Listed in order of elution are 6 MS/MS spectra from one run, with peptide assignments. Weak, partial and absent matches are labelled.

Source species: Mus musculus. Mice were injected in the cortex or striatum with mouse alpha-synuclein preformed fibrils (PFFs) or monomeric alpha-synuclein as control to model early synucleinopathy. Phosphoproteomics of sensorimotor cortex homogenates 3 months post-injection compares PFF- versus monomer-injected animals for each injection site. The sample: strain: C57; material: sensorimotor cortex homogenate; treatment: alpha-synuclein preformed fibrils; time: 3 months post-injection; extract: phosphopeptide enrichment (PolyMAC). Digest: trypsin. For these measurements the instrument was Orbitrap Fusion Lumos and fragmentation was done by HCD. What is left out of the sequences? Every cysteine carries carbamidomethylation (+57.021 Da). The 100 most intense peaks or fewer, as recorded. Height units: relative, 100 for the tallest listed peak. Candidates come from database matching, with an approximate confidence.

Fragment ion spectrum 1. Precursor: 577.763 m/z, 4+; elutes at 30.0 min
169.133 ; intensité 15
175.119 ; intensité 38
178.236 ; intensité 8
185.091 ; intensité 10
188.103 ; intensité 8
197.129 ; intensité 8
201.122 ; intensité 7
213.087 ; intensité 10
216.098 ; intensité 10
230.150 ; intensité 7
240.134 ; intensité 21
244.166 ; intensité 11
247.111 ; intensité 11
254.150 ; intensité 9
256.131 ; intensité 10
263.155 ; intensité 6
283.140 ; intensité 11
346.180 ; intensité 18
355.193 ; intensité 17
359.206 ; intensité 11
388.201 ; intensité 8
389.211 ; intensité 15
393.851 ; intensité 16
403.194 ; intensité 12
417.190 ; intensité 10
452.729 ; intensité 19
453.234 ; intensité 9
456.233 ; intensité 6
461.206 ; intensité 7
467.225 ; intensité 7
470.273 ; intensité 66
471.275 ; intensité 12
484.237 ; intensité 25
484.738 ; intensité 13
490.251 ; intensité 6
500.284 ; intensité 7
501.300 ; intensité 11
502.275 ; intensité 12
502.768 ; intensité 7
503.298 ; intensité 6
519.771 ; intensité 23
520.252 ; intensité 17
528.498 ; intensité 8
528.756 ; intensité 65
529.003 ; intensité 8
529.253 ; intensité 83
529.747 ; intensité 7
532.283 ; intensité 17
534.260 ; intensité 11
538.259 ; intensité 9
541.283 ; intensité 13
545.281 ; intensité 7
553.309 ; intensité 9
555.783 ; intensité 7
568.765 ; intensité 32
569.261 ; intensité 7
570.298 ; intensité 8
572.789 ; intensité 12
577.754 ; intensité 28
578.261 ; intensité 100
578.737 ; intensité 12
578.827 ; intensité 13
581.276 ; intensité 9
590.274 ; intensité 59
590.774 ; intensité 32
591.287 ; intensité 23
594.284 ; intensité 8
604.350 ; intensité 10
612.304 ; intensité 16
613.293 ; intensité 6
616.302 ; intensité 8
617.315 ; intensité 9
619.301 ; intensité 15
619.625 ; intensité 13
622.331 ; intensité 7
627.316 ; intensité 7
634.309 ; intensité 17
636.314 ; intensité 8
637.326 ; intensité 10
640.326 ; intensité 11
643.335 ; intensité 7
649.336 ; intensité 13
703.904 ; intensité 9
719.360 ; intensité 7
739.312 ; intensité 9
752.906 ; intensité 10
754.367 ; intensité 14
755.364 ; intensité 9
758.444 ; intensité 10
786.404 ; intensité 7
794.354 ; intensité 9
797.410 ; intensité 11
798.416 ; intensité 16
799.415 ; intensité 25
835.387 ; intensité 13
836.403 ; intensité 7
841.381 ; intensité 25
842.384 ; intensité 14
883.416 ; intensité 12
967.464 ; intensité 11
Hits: {"VPSAPGQES(ph)PVPDTKST(ph)PPTR": 0.65, "VPSAPGQES(ph)PVPDTKS(ph)TPPTR": 0.10, "VPSAPGQES(ph)PVPDT(ph)KSTPPTR": 0.10}
These differ only in where the modification sits.
Assignments, assuming the first: 169.133 [a(2)], 175.119 [y(1)], 197.129 [b(2)], 256.131 [int PSA], 283.140 [int PGQ], 355.193 [b(4)], 393.851 [y(10)(3+)], 470.273 [y(4)], 471.275 [y(4) iso1], 484.237 [y(8)(2+)], 484.738 [y(8)(2+) iso1], 538.259 [int PSAPGQ], 541.283 [y(10)-H3PO4(2+)], 553.309 [y(5)-H3PO4], 581.276 [y(10)-H2O(2+)], 590.274 [y(10)(2+)], 590.774 [y(10)(2+) iso1], 637.326 [b(7)], 835.387 [b(9)-H3PO4], 967.464 [y(8)]

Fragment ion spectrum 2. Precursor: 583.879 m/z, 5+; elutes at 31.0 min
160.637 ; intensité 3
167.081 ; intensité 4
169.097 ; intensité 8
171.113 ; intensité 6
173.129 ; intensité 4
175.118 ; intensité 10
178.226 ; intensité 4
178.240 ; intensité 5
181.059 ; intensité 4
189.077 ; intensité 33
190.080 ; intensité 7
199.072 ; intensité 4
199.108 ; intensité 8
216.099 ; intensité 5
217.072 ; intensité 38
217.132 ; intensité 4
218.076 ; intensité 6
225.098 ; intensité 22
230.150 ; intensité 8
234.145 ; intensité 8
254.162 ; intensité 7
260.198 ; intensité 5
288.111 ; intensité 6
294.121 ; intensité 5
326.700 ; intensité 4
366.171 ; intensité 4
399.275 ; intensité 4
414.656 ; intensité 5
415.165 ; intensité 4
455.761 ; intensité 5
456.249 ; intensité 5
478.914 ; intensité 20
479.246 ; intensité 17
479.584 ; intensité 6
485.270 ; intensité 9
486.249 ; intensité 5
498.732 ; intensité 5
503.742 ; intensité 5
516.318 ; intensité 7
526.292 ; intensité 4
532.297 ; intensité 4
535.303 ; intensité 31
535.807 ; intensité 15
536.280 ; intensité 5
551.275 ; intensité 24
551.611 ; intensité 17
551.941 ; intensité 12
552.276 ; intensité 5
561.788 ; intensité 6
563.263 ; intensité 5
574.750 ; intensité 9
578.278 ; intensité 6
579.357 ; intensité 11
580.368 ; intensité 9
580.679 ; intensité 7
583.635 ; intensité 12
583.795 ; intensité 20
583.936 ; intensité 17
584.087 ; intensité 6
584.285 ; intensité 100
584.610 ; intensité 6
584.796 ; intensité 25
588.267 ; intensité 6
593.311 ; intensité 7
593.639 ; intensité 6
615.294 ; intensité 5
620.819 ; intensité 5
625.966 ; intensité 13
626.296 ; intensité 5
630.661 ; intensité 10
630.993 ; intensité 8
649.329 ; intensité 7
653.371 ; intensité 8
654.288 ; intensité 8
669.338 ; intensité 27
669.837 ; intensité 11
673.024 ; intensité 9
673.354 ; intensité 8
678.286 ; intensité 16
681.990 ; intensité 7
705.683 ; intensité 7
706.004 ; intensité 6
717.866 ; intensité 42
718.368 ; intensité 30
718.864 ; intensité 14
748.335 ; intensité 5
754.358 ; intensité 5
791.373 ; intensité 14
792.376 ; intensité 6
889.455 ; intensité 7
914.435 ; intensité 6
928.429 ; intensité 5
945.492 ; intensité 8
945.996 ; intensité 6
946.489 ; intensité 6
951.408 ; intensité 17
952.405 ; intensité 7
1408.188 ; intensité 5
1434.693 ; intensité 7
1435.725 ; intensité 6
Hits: {"SHS(ph)PTHTPTPETKPPTEDELHQQIK": 0.70, "SHSPTHTPT(ph)PETKPPTEDELHQQIK": 0.10, "SHSPTHT(ph)PTPETKPPTEDELHQQIK": 0.05}
These differ only in where the modification sits.
Assignments, assuming the first: 225.098 [b(2)], 260.198 [y(2)], 294.121 [b(3)-H3PO4], 414.656 [b(7)(2+)], 456.249 [int PETK], 478.914 [y(12)(3+)], 479.246 [y(12)(3+) iso1], 479.584 [y(12)(3+) iso2], 516.318 [y(4)], 561.788 [y(9)-NH3(2+)], 620.819 [y(10)(2+)], 630.661 [y(16)(3+)], 630.993 [y(16)(3+) iso1], 653.371 [y(5)], 669.338 [y(11)(2+)], 669.837 [y(11)(2+) iso1], 717.866 [y(12)(2+)], 718.368 [y(12)(2+) iso1], 718.864 [y(12)(2+) iso2], 928.429 [b(9)-H3PO4], 945.492 [y(16)(2+)], 945.996 [y(16)(2+) iso1], 946.489 [y(16)(2+) iso2]

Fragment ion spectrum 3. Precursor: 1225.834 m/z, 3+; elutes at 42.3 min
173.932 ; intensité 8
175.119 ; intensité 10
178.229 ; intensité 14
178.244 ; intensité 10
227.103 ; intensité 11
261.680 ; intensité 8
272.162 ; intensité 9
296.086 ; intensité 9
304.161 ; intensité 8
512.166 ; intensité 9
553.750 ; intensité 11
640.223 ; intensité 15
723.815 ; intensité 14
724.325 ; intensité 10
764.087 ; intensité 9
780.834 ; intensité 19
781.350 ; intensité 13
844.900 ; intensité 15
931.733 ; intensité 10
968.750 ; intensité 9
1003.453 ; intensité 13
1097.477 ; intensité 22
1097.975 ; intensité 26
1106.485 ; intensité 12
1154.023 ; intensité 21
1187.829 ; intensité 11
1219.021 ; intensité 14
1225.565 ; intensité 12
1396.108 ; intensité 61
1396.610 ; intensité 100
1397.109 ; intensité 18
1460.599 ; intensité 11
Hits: {"ESES(ph)DQEPEEEIGMTSEKNPQDEQERMEER": 0.45, "ES(ph)ESDQEPEEEIGMTSEKNPQDEQERMEER": 0.45}
These differ only in where the modification sits.
Assignments, assuming the first: 175.119 [y(1)], 227.103 [int EP], 304.161 [y(2)], 553.750 [y(8)(2+)], 723.815 [y(11)(2+)], 780.834 [y(12)(2+)], 1003.453 [y(16)(2+)], 1097.477 [y(18)(2+)], 1097.975 [y(18)(2+) iso1], 1106.485 [y(8)], 1154.023 [y(19)(2+)], 1396.108 [y(23)(2+)], 1396.610 [y(23)(2+) iso1], 1397.109 [y(23)(2+) iso2]

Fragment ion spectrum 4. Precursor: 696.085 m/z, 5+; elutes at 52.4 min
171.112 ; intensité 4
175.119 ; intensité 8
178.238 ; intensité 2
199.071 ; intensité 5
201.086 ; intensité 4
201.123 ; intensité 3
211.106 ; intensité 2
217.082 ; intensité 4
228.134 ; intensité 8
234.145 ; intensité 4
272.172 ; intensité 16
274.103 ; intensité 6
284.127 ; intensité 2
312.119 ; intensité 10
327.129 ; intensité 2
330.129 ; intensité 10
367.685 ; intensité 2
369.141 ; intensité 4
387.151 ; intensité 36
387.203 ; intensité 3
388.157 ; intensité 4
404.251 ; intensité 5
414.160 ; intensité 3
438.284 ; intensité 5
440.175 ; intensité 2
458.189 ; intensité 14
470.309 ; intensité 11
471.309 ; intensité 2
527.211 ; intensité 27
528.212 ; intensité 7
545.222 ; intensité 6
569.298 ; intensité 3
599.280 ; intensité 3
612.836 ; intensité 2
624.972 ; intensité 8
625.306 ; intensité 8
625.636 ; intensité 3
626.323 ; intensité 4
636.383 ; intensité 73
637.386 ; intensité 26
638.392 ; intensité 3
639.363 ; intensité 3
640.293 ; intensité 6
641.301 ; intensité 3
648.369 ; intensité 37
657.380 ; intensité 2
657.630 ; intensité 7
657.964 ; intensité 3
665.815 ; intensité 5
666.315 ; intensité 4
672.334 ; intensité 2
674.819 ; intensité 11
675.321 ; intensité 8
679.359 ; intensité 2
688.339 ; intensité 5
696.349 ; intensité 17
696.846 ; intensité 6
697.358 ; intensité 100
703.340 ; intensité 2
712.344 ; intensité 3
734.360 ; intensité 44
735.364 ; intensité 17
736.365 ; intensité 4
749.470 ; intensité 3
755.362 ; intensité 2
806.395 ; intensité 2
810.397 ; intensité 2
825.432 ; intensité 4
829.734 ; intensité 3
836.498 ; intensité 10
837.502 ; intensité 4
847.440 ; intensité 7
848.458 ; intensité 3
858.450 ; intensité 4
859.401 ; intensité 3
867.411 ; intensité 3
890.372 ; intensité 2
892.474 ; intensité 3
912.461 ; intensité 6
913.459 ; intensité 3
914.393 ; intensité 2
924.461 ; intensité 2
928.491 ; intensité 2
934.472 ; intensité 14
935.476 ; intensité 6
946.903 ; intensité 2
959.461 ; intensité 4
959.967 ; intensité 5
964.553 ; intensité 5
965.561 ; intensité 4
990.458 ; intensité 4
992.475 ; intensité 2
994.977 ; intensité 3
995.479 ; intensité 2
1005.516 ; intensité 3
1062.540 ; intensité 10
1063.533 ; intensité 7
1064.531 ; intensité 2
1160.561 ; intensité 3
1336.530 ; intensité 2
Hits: {"VQIPVS(ph)HPDPEPVSDNEDDS(ph)YDEEVHDPR": 0.25, "VQIPVS(ph)HPDPEPVSDNEDDSY(ph)DEEVHDPR": 0.15, "VQIPVS(ph)HPDPEPVS(ph)DNEDDSYDEEVHDPR": 0.15}
These differ only in where the modification sits.
Assignments, assuming the first: 175.119 [y(1)], 211.106 [b(2)-NH3], 228.134 [b(2)], 272.172 [y(2)], 367.685 [y(6)-H2O(2+)], 387.203 [y(3)], 640.293 [b(11)(2+)], 734.360 [y(6)-H2O], 735.364 [y(6)-H2O iso1], 736.365 [y(6)-H2O iso2]

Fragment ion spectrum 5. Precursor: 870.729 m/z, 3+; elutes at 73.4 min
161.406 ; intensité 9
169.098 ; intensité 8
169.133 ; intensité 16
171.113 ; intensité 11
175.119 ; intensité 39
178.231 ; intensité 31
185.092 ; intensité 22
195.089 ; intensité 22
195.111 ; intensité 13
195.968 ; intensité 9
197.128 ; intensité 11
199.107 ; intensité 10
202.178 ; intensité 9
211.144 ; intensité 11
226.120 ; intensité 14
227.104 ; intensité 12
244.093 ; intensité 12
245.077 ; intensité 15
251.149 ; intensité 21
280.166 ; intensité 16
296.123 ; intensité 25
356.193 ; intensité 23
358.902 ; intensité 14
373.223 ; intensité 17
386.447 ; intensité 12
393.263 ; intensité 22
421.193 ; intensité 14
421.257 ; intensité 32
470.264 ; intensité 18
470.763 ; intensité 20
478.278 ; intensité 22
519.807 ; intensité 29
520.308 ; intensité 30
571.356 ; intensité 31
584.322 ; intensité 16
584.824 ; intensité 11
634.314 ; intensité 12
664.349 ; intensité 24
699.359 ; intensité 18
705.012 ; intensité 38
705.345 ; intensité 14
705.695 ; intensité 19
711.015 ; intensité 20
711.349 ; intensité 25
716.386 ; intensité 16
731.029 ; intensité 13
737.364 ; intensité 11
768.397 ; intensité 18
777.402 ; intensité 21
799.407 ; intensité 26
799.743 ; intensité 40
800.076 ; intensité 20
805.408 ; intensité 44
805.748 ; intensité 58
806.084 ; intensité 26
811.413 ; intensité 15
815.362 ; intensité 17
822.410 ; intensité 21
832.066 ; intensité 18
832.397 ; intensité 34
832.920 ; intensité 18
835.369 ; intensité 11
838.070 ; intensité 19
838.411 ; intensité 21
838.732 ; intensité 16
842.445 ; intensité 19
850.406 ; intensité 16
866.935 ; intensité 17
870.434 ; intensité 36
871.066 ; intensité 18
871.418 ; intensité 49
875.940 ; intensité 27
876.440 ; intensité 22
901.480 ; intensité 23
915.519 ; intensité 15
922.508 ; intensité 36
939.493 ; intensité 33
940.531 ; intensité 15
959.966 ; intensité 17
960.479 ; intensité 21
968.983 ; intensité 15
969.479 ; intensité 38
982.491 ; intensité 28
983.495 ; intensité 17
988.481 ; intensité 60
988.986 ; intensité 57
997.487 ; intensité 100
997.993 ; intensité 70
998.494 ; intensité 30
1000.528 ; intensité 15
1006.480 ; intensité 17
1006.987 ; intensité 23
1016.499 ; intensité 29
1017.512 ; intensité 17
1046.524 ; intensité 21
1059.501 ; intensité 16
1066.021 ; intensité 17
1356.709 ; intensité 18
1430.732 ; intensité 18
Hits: {"GLLHGWS(ph)QSS(ph)TEEVPRDVVPTR": 0.45, "GLLHGWS(ph)QS(ph)STEEVPRDVVPTR": 0.40, "GLLHGWS(ph)QSST(ph)EEVPRDVVPTR": 0.05}
These differ only in where the modification sits.
Assignments, assuming the first: 171.113 [b(2)], 175.119 [y(1)], 356.193 [y(3)-NH3], 373.223 [y(3)], 393.263 [a(4)], 421.257 [b(4)], 470.264 [y(8)(2+)], 470.763 [y(8)(2+) iso1], 478.278 [b(5)], 519.807 [y(9)(2+)], 520.308 [y(9)(2+) iso1], 571.356 [y(5)], 584.322 [y(10)(2+)], 584.824 [y(10)(2+) iso1], 664.349 [b(6)], 699.359 [y(12)(2+)], 777.402 [y(14)-H3PO4(2+)], 838.070 [parent-H3PO4(3+)], 838.411 [parent-H3PO4(3+) iso1], 922.508 [y(8)-NH3]

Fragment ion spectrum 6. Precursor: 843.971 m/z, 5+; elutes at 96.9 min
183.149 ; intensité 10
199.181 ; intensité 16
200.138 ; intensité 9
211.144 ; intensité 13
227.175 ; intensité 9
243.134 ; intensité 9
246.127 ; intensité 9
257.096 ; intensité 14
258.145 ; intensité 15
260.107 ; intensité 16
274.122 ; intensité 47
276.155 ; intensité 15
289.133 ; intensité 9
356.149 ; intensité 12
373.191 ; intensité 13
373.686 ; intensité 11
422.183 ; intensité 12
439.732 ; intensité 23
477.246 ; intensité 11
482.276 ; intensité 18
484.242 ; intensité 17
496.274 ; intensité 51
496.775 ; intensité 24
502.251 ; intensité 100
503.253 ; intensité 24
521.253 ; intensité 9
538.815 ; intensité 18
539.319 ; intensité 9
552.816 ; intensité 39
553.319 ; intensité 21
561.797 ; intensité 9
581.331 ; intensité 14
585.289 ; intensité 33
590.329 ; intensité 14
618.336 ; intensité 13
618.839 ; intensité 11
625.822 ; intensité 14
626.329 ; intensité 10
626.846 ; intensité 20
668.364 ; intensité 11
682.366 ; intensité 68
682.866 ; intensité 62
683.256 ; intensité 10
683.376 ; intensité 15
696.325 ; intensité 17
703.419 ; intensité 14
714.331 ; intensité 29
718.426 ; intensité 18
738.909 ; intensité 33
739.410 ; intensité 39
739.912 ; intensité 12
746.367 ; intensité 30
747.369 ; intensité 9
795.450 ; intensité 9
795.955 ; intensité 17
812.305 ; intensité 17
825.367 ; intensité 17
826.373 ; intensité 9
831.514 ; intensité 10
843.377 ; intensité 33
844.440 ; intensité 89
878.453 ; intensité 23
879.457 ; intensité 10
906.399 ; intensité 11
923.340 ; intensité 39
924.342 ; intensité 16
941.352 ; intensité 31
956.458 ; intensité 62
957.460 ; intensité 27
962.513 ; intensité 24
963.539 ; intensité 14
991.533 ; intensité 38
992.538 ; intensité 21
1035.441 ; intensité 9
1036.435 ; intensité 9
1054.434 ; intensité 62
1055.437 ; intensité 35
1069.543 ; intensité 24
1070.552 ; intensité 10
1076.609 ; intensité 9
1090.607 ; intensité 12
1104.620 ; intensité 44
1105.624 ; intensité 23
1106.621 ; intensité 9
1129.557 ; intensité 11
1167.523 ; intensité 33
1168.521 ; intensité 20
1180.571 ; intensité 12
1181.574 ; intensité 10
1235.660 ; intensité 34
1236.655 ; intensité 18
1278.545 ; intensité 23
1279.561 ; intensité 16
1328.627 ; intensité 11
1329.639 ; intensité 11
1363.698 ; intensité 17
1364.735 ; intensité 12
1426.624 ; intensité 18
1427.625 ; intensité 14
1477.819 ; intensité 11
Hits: {"LIPLLEQPVTEDDS(ph)EEEFFDAPCSPLEECPQVSCR": 0.35, "LIPLLEQPVT(ph)EDDSEEEFFDAPCSPLEECPQVSCR": 0.30, "LIPLLEQPVTEDDSEEEFFDAPCS(ph)PLEECPQVSCR": 0.25}
These differ only in where the modification sits.
Assignments, assuming the first: 199.181 [a(2)], 227.175 [b(2)], 373.686 [y(6)(2+)], 422.183 [y(3)], 521.253 [y(4)], 746.367 [y(6)], 747.369 [y(6) iso1], 906.399 [y(7)], 1035.441 [y(8)], 1036.435 [y(8) iso1]